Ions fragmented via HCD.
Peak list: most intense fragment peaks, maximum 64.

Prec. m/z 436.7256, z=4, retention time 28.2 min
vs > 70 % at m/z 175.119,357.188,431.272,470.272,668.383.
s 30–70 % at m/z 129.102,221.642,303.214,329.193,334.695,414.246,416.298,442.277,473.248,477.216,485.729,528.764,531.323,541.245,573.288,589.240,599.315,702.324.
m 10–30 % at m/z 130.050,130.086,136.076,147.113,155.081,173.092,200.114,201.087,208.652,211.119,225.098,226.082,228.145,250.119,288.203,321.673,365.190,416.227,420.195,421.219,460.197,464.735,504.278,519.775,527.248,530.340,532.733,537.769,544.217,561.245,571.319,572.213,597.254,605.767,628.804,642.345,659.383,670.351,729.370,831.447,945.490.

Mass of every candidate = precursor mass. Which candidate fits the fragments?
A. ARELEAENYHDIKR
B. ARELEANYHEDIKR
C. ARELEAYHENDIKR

A, sequence ARELEAENYHDIKR.

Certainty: 0.99
Explained peaks: 136.076 (imm Y); 173.092 (int. EA-CO); 175.119 (y1); 201.087 (int. EA); 208.652 (y3++); 211.119 (b2-NH3); 228.145 (b2); 303.214 (y2); 329.193 (a3); 334.695 (y5++); 357.188 (b3); 416.227 (y6++); 416.298 (y3); 442.277 (a4); 464.735 (y7-NH3++); 470.272 (b4); 473.248 (y7++); 528.764 (y8-H2O++); 531.323 (y4); 537.769 (y8++); 544.217 (int. ENYH); 571.319 (a5); 573.288 (y9++); 599.315 (b5); 628.804 (y10-H2O++); 668.383 (y5); 670.351 (b6); 831.447 (y6); 945.490 (y7)